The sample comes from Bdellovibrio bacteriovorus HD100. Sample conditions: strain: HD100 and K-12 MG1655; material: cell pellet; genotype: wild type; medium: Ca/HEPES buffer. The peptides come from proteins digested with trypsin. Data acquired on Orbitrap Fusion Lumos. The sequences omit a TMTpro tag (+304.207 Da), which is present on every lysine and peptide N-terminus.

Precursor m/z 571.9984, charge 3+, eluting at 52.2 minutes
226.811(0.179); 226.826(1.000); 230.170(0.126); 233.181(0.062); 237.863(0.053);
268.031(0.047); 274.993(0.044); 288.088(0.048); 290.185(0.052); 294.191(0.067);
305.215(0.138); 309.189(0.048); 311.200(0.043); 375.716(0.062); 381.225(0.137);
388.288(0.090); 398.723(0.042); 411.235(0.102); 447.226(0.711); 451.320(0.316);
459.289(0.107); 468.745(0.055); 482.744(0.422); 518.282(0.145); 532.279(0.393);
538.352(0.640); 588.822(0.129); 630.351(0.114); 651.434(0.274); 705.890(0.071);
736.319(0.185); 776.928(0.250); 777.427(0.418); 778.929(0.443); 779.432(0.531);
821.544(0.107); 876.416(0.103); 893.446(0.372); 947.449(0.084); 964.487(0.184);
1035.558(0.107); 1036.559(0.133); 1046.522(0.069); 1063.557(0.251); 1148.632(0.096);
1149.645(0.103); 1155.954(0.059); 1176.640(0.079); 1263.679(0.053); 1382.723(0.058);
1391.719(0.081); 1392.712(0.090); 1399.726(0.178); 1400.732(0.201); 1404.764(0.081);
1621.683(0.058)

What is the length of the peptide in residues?
A total of 10 residues.

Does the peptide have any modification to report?
Negative.

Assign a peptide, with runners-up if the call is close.
RGEMDAVISK
Match confidence: 99%
Other contenders: none found

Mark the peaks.
305.215 (tag ion); 447.226 (b5++); 451.320 (y1); 482.744 (b6++); 532.279 (b7++); 538.352 (y2); 588.822 (b8++); 630.351 (b3-NH3); 651.434 (y3); 821.544 (y5); 876.416 (b5-NH3); 893.446 (b5); 947.449 (b6-NH3); 964.487 (b6); 1035.558 (a7); 1036.559 (a7 isotope); 1046.522 (b7-NH3); 1063.557 (b7); 1176.640 (b8); 1263.679 (b9)

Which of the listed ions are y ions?
y1, y2, y3 and y5.

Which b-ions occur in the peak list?
b5, b6, b7, b8 and b9.

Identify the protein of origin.
Gliding motility protein (B9G79_07330, A0A1Z3N7G1), residues 70 to 79.